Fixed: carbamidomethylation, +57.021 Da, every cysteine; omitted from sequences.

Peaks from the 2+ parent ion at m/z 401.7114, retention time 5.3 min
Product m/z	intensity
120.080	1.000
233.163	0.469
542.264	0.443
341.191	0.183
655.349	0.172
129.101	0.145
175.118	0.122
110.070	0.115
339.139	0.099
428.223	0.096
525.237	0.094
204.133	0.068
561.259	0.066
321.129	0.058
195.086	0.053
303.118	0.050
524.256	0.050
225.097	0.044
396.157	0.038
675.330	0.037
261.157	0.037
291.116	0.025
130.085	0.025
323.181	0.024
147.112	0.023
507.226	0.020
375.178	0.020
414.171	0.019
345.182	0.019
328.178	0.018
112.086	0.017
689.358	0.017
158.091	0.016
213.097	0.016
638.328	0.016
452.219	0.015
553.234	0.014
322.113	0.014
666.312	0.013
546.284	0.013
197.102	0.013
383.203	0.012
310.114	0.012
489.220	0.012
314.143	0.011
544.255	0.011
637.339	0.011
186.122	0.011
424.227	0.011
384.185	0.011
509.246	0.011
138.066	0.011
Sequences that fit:
1. FINSHGK (0.99)
Mods: none; Calculated monoisotopic mass: 801.4133 Da; Error: -6.3 ppm; Backbone bonds with an ion: 6 of 6; Observed mass: 801.408 Da; Residues the ladder does not order: none
Fragment ions:
120.080 imm. F
233.163 a2
542.264 y5
341.191 y3
655.349 y6
129.101 y1-H2O
110.070 imm. H
339.139 int(NSH)
428.223 y4
525.237 y5-NH3
204.133 y2
321.129 int(NSH-H2O)
195.086 int(HG)
524.256 y5-H2O
225.097 int(SH)
261.157 b2
130.085 y1-NH3
323.181 y3-H2O
147.112 y1
328.178 y6++
638.328 y6-NH3
452.219 int(INSH)
197.102 int(SH-CO)
637.339 y6-H2O
186.122 y2-H2O

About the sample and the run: Proteolytic enzyme: trypsin. Recorded with HCD fragmentation (instrument: Orbitrap Exploris 480).